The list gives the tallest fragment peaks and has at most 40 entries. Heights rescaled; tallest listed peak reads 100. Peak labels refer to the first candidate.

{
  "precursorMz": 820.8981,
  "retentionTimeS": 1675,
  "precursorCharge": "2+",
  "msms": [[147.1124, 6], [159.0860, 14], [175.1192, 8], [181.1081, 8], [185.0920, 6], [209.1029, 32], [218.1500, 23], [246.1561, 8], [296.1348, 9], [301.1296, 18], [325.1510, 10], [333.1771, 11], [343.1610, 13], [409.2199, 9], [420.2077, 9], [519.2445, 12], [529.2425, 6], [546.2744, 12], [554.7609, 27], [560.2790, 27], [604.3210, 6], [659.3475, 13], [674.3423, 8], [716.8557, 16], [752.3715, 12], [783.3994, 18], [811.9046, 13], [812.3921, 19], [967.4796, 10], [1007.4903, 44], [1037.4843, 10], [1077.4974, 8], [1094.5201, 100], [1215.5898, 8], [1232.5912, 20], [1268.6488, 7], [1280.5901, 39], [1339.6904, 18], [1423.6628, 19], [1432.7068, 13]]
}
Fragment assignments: 147.1124 = y1; 218.1500 = y2; 333.1771 = y3; 420.2077 = y4; 967.4796 = y9; 1232.5912 = y11; 1432.7068 = y13; 716.8557 = y13++; 752.3715 = y14++; 209.1029 = b2; 296.1348 = b3; 409.2199 = b4; 546.2744 = b5; 674.3423 = b6; 1037.4843 = b9; 519.2445 = b9++; 554.7609 = b10++; 1423.6628 = b13; 181.1081 = a2; 811.9046 = parent-H2O++; 812.3921 = parent-NH3++
Proposed peptide: HASLHQYAEALSDAK
ID confidence: high, 90%
Modifications: none; Bonds covered: 12 of 14

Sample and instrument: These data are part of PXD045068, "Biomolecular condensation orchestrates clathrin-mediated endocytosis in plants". The sample comes from Arabidopsis thaliana. The sample: strain: PSB-D; material: cell suspension culture. The enzyme used for digestion was trypsin. MS/MS acquired on Q Exactive.